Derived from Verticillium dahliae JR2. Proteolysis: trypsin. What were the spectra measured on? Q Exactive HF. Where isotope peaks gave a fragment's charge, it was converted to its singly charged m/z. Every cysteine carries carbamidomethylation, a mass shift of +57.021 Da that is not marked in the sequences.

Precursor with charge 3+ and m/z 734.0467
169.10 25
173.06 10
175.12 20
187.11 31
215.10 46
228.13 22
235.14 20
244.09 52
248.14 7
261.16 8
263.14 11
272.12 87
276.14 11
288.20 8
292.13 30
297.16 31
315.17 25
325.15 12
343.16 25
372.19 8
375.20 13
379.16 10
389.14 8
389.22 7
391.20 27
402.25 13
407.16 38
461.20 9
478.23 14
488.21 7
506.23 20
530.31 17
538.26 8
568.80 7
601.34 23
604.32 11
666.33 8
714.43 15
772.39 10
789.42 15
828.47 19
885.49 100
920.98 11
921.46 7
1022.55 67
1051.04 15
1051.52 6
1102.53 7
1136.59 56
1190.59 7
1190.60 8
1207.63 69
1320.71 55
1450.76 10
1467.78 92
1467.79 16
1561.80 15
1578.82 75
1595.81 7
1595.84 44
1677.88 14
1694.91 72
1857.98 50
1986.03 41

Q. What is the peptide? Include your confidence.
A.
- VDGAYVQFLANHGNLAQNIR	high, 99%

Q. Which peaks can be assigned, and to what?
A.
175.12: y1
288.20: y2
402.25: y3
530.31: y4
601.34: y5
714.43: y6
828.47: y7
885.49: y8
1022.55: y9
1136.59: y10
568.80: y10^2
1207.63: y11
604.32: y11^2
1320.71: y12
1467.78: y13
1595.84: y14
1694.91: y15
1857.98: y16
1986.03: y18
1051.04: y19^2
215.10: b2
272.12: b3
343.16: b4
506.23: b5
1190.60: y11-NH3
1450.76: y13-NH3
1578.82: y14-NH3
1677.88: y15-NH3
920.98: y16-NH3^2
325.15: b4-H2O
488.21: b5-H2O
187.11: a2
315.17: a4
478.23: a5
173.06: internal DG
228.13: internal VQ
235.14: internal YV-CO
244.09: internal DGA
248.14: internal QF-CO
261.16: internal FL
263.14: internal YV
276.14: internal QF
292.13: internal GAY
375.20: internal VQF
389.22: internal QFL
391.20: internal YVQ
407.16: internal DGAY
538.26: internal YVQF

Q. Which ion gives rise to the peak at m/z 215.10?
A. The peak at m/z 215.10 is b2: the first 2 residues (VD), charge 1+.

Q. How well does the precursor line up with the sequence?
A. Referenced to the computed m/z of 734.0468, the error is -0.1 ppm.

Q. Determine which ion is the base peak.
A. The signal at m/z 885.49 is annotated y8: the last 8 residues (GNLAQNIR), charge 1+.

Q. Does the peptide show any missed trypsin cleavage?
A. No, none.